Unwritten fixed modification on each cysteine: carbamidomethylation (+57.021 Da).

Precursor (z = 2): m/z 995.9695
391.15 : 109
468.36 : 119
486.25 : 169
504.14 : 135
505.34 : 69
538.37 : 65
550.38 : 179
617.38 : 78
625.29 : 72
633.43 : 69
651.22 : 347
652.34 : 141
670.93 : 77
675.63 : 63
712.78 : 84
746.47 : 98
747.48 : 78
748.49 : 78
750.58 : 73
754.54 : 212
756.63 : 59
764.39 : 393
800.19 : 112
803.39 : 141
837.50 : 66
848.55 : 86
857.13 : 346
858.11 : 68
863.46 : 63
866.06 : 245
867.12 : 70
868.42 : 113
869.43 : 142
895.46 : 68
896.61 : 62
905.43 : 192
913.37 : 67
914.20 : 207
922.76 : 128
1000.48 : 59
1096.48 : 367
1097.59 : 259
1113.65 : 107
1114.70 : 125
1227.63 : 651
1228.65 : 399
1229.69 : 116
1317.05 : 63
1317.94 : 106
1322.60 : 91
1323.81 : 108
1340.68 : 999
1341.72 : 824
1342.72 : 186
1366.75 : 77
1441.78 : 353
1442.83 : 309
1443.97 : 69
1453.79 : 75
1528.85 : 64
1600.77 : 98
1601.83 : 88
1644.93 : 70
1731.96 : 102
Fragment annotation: 1340.68 (b11), 1341.72 (b11 isotope), 1227.63 (b10), 1228.65 (b10 isotope), 764.39 (y7), 1096.48 (b9), 1441.78 (b12), 651.22 (y6), 1442.83 (b12 isotope), 1097.59 (b9 isotope), 866.06 (b15++), 550.38 (y5), 652.34 (y6 isotope), 922.76 (b16++), 868.42 (b7), 391.15 (b3), 746.47 (y7-H2O), 1600.77 (y14), 1322.60 (b11-H2O), 1601.83 (y14 isotope), 670.93 (b11++), 1366.75 (y12), 1453.79 (y13), 625.29 (b5), 633.43 (y6-H2O), 895.46 (y8), 538.37 (b4), 1528.85 (b13)
First choice: NIYFSKDIDMLTSDSLE
Confidence: very high, 99%
PTMs: none
Elemental formula: C87H135N19O32S
Error: +0.2 ppm
Cleavages seen: 11 of 16
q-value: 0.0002
Protein: Mitochondrial acidic protein mam33 (SPBC776.07, O94675)
Residues: 187-203
Taxon: Schizosaccharomyces pombe
Neutral mass: 1989.924 Da

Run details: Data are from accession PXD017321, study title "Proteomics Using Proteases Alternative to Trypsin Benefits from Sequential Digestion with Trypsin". The analysed material came from Schizosaccharomyces pombe OY26. Sample conditions: strain: oy26; material: whole cell lysate; extract: in-gel digest with GluC. Enzymatic digestion was performed using Glu-C. Acquisition details: instrument LTQ Orbitrap Elite, fragmentation CID. Fragment tolerance: 0.5 m/z.